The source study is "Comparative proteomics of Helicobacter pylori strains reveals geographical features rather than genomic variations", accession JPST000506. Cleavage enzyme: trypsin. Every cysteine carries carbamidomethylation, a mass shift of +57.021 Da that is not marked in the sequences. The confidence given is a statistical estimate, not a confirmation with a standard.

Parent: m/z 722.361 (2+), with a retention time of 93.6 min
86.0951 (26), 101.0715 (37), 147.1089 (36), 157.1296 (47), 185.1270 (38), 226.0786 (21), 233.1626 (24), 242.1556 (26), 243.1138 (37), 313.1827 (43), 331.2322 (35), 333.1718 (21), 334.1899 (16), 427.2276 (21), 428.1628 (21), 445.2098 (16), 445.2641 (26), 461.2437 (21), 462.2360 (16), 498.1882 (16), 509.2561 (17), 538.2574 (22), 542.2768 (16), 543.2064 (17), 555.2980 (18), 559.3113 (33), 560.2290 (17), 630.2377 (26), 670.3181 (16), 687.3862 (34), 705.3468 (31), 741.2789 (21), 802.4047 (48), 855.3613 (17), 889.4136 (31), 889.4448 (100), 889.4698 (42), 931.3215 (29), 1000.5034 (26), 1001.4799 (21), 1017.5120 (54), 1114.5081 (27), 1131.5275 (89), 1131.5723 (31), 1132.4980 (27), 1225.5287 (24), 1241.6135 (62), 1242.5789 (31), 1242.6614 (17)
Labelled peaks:
| m/z | ion |
|---|---|
| 331.2322 | y3 |
| 559.3113 | y5 |
| 687.3862 | y6 |
| 802.4047 | y7 |
| 889.4448 | y8 |
| 1017.5120 | y9 |
| 509.2561 | y9 2+ |
| 1131.5275 | y10 |
| 185.1270 | b2 |
| 313.1827 | b3 |
| 427.2276 | b4 |
| 555.2980 | b5 |
| 1114.5081 | y10-NH3 |
| 1242.5789 | y11-NH3 |
| 538.2574 | b5-NH3 |
| 86.0951 | L/I immonium |
| 101.0715 | Q immonium |
Best hit: ALQNQSDQNNAIK
Estimated probability: 99%
Mods: none; Explained intensity: 45%; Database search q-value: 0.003; Order taken from the database: A1-L2, A11-K13